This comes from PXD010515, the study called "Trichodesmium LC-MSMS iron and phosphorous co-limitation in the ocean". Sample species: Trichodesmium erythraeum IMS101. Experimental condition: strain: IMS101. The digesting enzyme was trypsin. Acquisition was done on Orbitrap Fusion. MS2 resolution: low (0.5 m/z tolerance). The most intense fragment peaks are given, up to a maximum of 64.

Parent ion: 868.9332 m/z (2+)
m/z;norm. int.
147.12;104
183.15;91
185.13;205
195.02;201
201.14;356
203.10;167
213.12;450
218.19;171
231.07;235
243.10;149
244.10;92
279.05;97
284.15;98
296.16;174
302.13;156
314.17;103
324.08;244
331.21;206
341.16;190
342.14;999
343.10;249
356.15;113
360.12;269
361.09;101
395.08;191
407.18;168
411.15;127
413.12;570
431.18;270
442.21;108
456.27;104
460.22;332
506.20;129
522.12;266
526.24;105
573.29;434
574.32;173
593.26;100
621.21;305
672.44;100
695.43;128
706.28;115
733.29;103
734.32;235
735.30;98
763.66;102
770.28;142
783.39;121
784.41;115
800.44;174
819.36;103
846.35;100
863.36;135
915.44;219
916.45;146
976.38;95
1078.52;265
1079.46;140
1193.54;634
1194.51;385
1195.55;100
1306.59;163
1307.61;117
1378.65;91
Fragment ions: y1 (147.12), a2 (203.10), b2-H2O (213.12), y2 (218.19), b2 (231.07), y3-NH3 (314.17), y3 (331.21), b3-H2O (342.14), b3 (360.12), b4-H2O (413.12), b4 (431.18), y4-H2O (442.21), y4 (460.22), b5-H2O (526.24), y5 (573.29), y5 iso1 (574.32), y6 (672.44), y7-NH3 (783.39), y7 (800.44), y8 (915.44), y8 iso1 (916.45), y9 (1078.52), y9 iso1 (1079.46), y10 (1193.54), y10 iso1 (1194.51), y11 (1306.59), y11 iso1 (1307.61)
Best candidate: ETEAIDYDQVLELAK (high, 99%)
Elemental formula: C76H121N17O29; Calculated mass: 1735.8516 Da; Explained intensity: 56%; Bond coverage: 13 of 14; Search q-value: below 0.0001; Taxon: Trichodesmium erythraeum; Observed mass: 1735.852 Da; Residues whose order the peaks leave open: E1-T2